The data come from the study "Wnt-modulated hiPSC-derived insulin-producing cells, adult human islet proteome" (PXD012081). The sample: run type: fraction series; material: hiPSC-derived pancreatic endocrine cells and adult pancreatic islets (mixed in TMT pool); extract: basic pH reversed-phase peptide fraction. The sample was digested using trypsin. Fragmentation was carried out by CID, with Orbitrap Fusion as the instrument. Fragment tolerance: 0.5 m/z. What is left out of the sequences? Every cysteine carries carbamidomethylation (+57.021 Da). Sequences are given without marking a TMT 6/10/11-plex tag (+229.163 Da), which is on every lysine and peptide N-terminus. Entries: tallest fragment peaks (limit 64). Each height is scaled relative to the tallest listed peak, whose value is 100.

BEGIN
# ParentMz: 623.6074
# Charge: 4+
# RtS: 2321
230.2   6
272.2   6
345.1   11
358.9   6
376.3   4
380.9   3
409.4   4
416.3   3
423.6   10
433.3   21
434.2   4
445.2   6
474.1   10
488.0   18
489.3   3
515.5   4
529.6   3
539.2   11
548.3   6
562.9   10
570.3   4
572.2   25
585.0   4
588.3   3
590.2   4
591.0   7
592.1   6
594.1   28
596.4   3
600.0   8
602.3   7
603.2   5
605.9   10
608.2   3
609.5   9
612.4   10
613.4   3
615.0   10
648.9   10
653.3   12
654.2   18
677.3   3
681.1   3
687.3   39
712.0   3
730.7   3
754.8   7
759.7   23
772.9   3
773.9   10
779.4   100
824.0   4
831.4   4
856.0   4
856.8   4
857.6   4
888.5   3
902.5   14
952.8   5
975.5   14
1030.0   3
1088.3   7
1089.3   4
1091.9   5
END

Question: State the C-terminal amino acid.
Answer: K, lysine.

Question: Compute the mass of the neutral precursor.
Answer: 2490.400 Da, which is the difference m/z − 1.00728 multiplied by 4.

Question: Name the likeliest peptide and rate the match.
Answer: KEEEPDKAVTEDGK
Probability: 0.99

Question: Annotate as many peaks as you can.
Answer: b12³⁺ at 687.3 | b6²⁺ at 594.1 | b9³⁺ at 572.2 | y10²⁺ at 759.7 | y2 at 433.3 | b4²⁺ at 488.0 | y8²⁺ at 653.3 | b8³⁺ at 539.2 | b3²⁺ at 423.6 | b10³⁺ at 605.9 | b11³⁺ at 648.9 | y3 at 548.3 | y2+i at 434.2 | y11²⁺ at 824.0 | y1 at 376.3 | y12²⁺ at 888.5 | y4 at 677.3 | y2-NH3 at 416.3

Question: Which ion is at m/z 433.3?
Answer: m/z 433.3: y2, the last 2 residues (GK), charge 1+.

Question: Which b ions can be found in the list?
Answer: b3, b4, b6, b8, b9, b10, b11 and b12.

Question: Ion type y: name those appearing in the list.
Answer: y1, y2, y3, y4, y8, y10, y11 and y12.

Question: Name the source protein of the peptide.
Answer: Pre-mRNA-splicing factor ATP-dependent RNA helicase PRP16 (DHX38, Q92620), residues 483 to 496.